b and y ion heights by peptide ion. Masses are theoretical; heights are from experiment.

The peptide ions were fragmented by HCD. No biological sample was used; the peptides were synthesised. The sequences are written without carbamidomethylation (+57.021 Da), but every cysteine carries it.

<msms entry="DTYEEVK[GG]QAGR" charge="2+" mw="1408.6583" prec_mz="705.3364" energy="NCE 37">
<mz>175.119 217.082 232.140 303.178 380.145 386.725 431.236 509.188 638.230 673.374 772.442 901.485 1030.528 1193.591</mz>
<intensity>15 21 23 28 7 4 55 8 6 87 73 93 100 34</intensity>
<ion>"y(1)" "b(2)" "y(2)" "y(3)" "b(3)" "y(6)++" "y(4)" "b(4)" "b(5)" "y(5)" "y(6)" "y(7)" "y(8)" "y(9)"</ion>
</msms>

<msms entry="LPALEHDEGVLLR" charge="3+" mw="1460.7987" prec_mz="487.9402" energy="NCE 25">
<mz>211.144 282.181 401.287 453.222 469.756 534.278 557.377 590.820 626.338 674.865 686.420 801.446 938.505</mz>
<intensity>7 2 7 2 7 7 9 16 67 100 7 4 2</intensity>
<ion>"b(2)" "b(3)" "y(3)" "b(8)++" "y(8)++" "y(9)++" "y(5)" "y(10)++" "y(11)++" "y(12)++" "y(6)" "y(7)" "y(8)"</ion>
</msms>

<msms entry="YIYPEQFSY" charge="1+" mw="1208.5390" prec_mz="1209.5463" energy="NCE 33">
<mz>182.081 269.113 277.155 416.182 440.218 537.271 544.240 666.313 673.283 770.336 794.372 933.399 941.440</mz>
<intensity>8 24 55 9 13 6 24 4 3 100 5 43 4</intensity>
<ion>"y(1)" "y(2)" "b(2)" "y(3)" "b(3)" "b(4)" "y(4)" "b(5)" "y(5)" "y(6)" "b(6)" "y(7)" "b(7)"</ion>
</msms>

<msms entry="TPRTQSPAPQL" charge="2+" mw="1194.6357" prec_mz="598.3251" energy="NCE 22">
<mz>357.213 420.222 468.749 525.303 532.778 584.315 612.335 671.347 839.437</mz>
<intensity>79 4 8 9 38 6 4 13 100</intensity>
<ion>"y(3)" "b(8)++" "b(9)++" "y(5)" "b(10)++" "b(5)" "y(6)" "b(6)" "b(8)"</ion>
</msms>

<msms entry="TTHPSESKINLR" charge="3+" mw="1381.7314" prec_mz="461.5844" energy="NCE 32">
<mz>175.119 203.103 258.169 288.203 322.216 340.162 365.732 402.246 430.253 473.769 515.330 522.296 524.246 590.825 643.425 653.289 730.457 740.321 859.500 868.416 946.532 1043.584</mz>
<intensity>8 5 1 6 4 18 12 38 3 22 58 100 2 12 9 4 18 3 12 2 22 9</intensity>
<ion>"y(1)" "b(2)" "y(4)++" "y(2)" "y(5)++" "b(3)" "y(6)++" "y(3)" "y(7)++" "y(8)++" "y(4)" "y(9)++" "b(5)" "y(10)++" "y(5)" "b(6)" "y(6)" "b(7)" "y(7)" "b(8)" "y(8)" "y(9)"</ion>
</msms>

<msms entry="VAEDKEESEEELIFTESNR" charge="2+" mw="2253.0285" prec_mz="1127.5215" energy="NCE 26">
<mz>175.119 376.194 415.182 505.237 543.277 606.284 672.320 753.353 801.362 866.437 888.395 920.434 977.947 979.521 1017.437 1042.469 1077.987 1108.563 1146.480 1237.606 1275.522 1366.649 1388.606 1453.681 1501.690 1582.723 1711.766</mz>
<intensity>5 18 9 11 17 39 20 100 25 30 9 41 31 24 11 22 7 14 9 16 8 9 14 19 28 11 4</intensity>
<ion>"y(1)" "y(3)" "b(4)" "y(4)" "b(5)" "y(5)" "b(6)" "y(6)" "b(7)" "y(7)" "b(8)" "y(15)++" "y(16)++" "y(8)" "b(9)" "y(17)++" "y(18)++" "y(9)" "b(10)" "y(10)" "b(11)" "y(11)" "b(12)" "y(12)" "b(13)" "y(13)" "y(14)"</ion>
</msms>

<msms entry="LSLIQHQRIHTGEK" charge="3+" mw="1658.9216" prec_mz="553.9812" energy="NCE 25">
<mz>147.113 201.123 314.207 484.767 553.297 617.326 673.868 730.410 757.415 773.926</mz>
<intensity>5 20 10 10 35 45 60 90 15 100</intensity>
<ion>"y(1)" "b(2)" "b(3)" "y(8)++" "y(9)++" "y(10)++" "y(11)++" "y(12)++" "b(13)++" "y(13)++"</ion>
</msms>

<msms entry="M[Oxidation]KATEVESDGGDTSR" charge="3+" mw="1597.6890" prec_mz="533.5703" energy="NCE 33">
<mz>175.119 262.151 276.138 289.136 338.670 347.175 354.151 363.199 397.667 403.192 446.708 448.222 478.226 535.247 577.265 592.269 676.333 707.295 726.334 794.328 805.376 923.370</mz>
<intensity>6 8 8 4 4 6 2 33 2 5 2 5 19 30 48 100 42 43 3 69 12 16</intensity>
<ion>"y(1)" "y(2)" "b(2)" "b(5)++" "b(6)++" "b(3)" "y(7)++" "y(3)" "y(8)++" "b(7)++" "b(8)++" "b(4)" "y(4)" "y(5)" "b(5)" "y(6)" "b(6)" "y(7)" "y(14)++" "y(8)" "b(7)" "y(9)"</ion>
</msms>

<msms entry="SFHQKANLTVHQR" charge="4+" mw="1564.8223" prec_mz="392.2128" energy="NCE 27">
<mz>175.119 220.622 235.108 270.156 303.178 320.680 343.182 356.209 372.167 377.222 407.204 434.243 440.236 444.581 463.746 469.762 493.604 514.270 533.809 539.305 563.804 597.839 628.320 640.353 753.437 938.517</mz>
<intensity>11 27 9 9 35 9 4 3 7 13 4 11 61 100 3 11 9 5 9 33 2 5 3 36 5 4</intensity>
<ion>"y(1)" "y(3)++" "b(2)" "y(4)++" "y(2)" "y(5)++" "b(9)+++" "y(9)+++" "b(3)" "y(6)++" "b(7)++" "y(7)++" "y(3)" "y(11)+++" "b(8)++" "y(8)++" "y(12)+++" "b(9)++" "y(9)++" "y(4)" "b(10)++" "y(10)++" "b(5)" "y(5)" "y(6)" "y(8)"</ion>
</msms>